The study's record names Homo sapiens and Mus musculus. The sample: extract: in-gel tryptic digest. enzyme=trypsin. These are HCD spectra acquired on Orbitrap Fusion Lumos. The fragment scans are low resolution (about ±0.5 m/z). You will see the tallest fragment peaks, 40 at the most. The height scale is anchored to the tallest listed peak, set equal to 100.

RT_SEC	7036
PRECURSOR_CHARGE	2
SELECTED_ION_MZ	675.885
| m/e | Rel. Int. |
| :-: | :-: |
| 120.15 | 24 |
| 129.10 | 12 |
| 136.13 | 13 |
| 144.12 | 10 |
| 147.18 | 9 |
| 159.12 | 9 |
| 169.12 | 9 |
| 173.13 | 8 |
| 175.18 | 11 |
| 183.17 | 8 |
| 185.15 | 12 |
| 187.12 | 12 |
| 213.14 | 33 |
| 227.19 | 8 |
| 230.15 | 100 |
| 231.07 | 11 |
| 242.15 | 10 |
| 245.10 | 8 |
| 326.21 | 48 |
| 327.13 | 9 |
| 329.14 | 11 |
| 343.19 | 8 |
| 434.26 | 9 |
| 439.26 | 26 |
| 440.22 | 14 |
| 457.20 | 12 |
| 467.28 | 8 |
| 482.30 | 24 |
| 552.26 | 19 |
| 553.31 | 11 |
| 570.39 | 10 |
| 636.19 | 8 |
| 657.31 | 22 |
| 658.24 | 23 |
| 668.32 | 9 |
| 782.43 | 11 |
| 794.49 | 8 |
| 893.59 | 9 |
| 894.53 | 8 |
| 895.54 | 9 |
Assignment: [+42.0106]-VALILQNVDLPN (prob. 0.90)
PTMs: acetylation on the N-terminus
Chemical formula: C61H103N15O19
Intensity explained: 42%
Cleavages seen: 8 of 11
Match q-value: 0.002
Protein match: 1,4-alpha-glucan-branching enzyme (GBE1, Q04446)
Location: 691-702
Taxon: Homo sapiens
Observed mass: 1349.755 Da
Explained peaks: a2 = 185.15 | b2 = 213.14 | y2 = 230.15 | b3 = 326.21 | y3 = 343.19 | b4 = 439.26 | b5 = 552.26 | b7 = 794.49 | b8 = 893.59